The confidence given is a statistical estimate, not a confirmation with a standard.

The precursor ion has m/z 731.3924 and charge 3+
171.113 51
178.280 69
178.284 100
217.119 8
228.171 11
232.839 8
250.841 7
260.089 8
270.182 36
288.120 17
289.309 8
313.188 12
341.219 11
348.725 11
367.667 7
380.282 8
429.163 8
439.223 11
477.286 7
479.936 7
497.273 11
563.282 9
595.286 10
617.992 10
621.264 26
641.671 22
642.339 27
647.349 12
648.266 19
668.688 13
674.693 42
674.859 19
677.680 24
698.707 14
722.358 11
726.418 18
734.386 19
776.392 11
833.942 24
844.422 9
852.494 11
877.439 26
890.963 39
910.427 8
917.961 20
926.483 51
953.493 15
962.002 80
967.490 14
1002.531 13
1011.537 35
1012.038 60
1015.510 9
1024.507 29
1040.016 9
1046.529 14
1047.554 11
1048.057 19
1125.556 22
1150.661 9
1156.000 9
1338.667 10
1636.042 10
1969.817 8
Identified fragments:
y5: 647.349
y6 +E: 776.392
y7 +T: 877.439
y7(2+): 439.223
y8 +F: 1024.507
y9 +T: 1125.556
y9(2+): 563.282
y11 +NV: 1338.667
y14(2+) +SLK: 833.942
y15(2+) +N: 890.963
y16(2+) +A: 926.483
y17(2+) +A: 962.002
y17(3+): 641.671
y18(2+) +V: 1011.537
y18(3+): 674.693
b2 +VA: 171.113
b3 +V: 270.182
b4 +A: 341.219
b8: 726.418
y2-NH3: 217.119
y17-NH3(2+): 953.493
y18-H2O(2+): 1002.531
b12-H2O: 1150.661
int AVAA: 313.188
y18(2+) 13C: 1012.038
Top candidate: VAVAANSLKNVTFTEEQRSK (near certain)
Mods: none
Formula: C94H158N28O32
Precursor error: -2.0 ppm
Share of listed intensity explained: 51%
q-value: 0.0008
Order taken from the database: V1-A2, S7-L8, N10-V11, E16-K20

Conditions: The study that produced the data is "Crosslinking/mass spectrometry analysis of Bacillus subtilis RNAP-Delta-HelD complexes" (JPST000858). Sample details: organism: Bacillus subtilis; material: purified RNA polymerase complex; genotype: RNAP from helD and rpoE (delta) deletion strain; treatment: HelD added; extract: SEC-enriched crosslinked peptides; fraction: SEC fraction 7. Proteins were cut into peptides with trypsin. Spectra were acquired on Orbitrap Fusion Lumos.